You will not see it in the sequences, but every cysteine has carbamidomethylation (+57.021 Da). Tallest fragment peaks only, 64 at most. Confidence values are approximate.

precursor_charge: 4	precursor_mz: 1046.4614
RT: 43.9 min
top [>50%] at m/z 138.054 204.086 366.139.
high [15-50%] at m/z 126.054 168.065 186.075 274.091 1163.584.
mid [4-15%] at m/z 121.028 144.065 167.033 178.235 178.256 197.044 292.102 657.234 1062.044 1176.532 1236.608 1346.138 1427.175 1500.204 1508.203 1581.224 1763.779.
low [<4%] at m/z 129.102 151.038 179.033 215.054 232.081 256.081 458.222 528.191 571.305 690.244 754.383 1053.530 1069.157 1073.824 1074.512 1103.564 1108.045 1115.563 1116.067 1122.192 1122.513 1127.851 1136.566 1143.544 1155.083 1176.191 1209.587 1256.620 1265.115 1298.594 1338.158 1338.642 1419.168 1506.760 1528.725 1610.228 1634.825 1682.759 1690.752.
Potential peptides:
1. VDKDLQSLEDILHQVEN[Glycan:HexNAc4Hex5Fuc1NeuAc1]K	good
Modifications: an N-glycan of composition HexNAc4Hex5Fuc1NeuAc1 on N17
Calculated monoisotopic mass: 4181.8256 Da
Share of listed intensity explained: 75%
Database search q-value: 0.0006
Protein: Fibrinogen gamma chain (FGG, P02679)
Position in protein: 62-79
Organism: Homo sapiens
Order not shown by the fragments: V1-D4, Q6-D10, V15-K18
Identified fragments: 754.383 -> y6; 458.222 -> b4; 571.305 -> b5; 1143.544 -> b10; 1256.620 -> b11; 1506.760 -> b13; 1634.825 -> b14; 129.102 -> y1-H2O; 138.054 -> ox HexNAc fragment; 144.065 -> ox HexNAc fragment; 168.065 -> ox HexNAc-2H2O; 186.075 -> ox HexNAc-H2O; 204.086 -> ox HexNAc; 274.091 -> ox NeuAc-H2O; 292.102 -> ox NeuAc; 366.139 -> ox HexHexNAc; 528.191 -> ox Hex2HexNAc; 657.234 -> ox HexHexNAcNeuAc; 1062.044 -> Y0++; 1163.584 -> Y1++; 1236.608 -> Y1+Fuc++; 1265.115 -> Y2++; 1338.158 -> Y2+Fuc++; 1346.138 -> Y3++; 1427.175 -> Y4++; 1508.203 -> Y5++

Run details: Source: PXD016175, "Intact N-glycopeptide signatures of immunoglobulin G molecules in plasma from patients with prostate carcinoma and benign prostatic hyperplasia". The biological material was derived from Homo sapiens. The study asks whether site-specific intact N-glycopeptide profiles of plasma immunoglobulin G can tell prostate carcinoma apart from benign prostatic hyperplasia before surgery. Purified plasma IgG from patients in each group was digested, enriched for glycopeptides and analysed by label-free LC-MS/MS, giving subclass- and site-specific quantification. Experimental condition: material: blood plasma, purified IgG; clinical group: benign prostatic hyperplasia; extract: HILIC N-glycopeptide enrichment. Digest: trypsin. Fragmentation by HCD; spectra measured on Orbitrap Fusion Lumos.